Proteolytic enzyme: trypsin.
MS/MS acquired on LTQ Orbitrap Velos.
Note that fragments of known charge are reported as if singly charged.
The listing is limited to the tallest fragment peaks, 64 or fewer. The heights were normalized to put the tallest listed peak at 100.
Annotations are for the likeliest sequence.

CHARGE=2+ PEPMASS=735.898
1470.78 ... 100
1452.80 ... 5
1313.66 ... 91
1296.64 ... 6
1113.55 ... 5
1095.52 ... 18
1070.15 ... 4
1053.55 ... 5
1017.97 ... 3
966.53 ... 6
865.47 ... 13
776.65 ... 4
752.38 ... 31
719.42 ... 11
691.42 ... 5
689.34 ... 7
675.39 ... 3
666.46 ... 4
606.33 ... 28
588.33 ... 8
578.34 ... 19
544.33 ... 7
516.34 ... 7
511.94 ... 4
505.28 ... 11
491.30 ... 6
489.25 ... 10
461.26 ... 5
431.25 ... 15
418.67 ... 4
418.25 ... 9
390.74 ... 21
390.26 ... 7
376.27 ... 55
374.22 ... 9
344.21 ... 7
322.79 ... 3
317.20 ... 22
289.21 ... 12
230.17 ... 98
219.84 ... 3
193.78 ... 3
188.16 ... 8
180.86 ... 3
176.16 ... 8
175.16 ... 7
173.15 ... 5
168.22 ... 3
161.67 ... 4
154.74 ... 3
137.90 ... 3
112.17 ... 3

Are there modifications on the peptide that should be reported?
Yes, it carries a TMT 6/10/11-plex tag on the N-terminus, propionamide on C6 and a TMT 6/10/11-plex tag on K9.

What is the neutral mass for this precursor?
1469.781 Da; that is (m/z − 1.00728) times 2.

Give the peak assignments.
230.17 = cleaved tag; 289.21 = a1; 317.20 = b1; 376.27 = y1; 390.26 = a2; 418.25 = b2; 491.30 = y2; 505.28 = b3; 578.34 = y3; 588.33 = b4-H2O; 606.33 = b4; 691.42 = a5; 719.42 = b5; 752.38 = y4; 865.47 = y5; 966.53 = y6; 1053.55 = y7; 1095.52 = b8; 1470.78 = precursor

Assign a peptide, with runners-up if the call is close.
[TMT6plex]-STSTIC[Propionamide]SDK[TMT6plex] (confident, 99%)